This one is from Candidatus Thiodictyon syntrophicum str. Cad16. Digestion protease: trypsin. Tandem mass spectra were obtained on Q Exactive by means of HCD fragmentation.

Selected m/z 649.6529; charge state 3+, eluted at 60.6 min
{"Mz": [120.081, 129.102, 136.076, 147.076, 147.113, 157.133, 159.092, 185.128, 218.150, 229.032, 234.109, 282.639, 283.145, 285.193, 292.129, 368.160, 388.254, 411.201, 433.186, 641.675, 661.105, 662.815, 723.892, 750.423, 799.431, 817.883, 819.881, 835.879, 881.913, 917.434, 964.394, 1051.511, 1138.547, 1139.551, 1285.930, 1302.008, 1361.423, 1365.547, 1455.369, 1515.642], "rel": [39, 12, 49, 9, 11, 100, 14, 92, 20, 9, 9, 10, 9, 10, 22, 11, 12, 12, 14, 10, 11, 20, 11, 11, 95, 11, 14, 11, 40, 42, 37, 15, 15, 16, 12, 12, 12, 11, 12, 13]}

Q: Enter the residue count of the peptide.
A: 18 residues long.

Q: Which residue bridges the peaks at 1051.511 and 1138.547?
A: The peaks are 87.036 apart, matching serine (S) with residue mass 87.032.

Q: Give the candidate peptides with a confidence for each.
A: {"LAAGYFWSHDPENAGLAK": "secure, 99%"}

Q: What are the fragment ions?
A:
147.113,y1
218.150,y2
388.254,y4
799.431,y8
1051.511,y10
1138.547,y11
662.815,y12(2+)
817.883,y14(2+)
881.913,y16(2+)
917.434,y17(2+)
185.128,b2
129.102,y1-H2O
157.133,a2
292.129,int(AGY)
368.160,int(GYF)
120.081,F immonium
136.076,Y immonium
159.092,W immonium
1139.551,y11 iso1

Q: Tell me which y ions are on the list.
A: y1, y2, y4, y8, y10, y11, y12, y14, y16 and y17.

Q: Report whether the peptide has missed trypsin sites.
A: No.

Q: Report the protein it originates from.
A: Beta-lactamase-related domain-containing protein (THSYN_27055, A0A2K8UFB4), residues 243 to 260.

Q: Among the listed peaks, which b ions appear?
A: b2.